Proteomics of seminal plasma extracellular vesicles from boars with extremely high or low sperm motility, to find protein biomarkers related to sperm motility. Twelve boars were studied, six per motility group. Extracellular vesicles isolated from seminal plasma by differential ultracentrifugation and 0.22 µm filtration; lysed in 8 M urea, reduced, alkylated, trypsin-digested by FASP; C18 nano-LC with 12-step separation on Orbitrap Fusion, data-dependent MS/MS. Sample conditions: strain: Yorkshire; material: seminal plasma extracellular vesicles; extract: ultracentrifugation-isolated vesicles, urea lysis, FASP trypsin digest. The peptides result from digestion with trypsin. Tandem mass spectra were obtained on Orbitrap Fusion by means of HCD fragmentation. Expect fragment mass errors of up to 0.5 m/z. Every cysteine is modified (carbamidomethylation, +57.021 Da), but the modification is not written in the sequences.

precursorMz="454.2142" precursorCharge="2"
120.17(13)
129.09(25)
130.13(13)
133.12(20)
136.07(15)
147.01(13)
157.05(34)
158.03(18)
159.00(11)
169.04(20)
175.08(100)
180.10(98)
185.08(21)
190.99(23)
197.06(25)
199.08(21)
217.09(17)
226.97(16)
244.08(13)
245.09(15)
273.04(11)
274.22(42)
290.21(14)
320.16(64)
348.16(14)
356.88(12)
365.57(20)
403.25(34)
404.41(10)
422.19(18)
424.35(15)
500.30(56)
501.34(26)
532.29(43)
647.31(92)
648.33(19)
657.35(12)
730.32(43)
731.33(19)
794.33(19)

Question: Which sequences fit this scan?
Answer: LM[Oxidation]DELDR (0.99)

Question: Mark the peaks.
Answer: y1-18 157.05, y1 175.08, y2 290.21, a3 348.16, y3 403.25, y3+i 404.41, y4 532.29, y5 647.31, y5+i 648.33, y6 794.33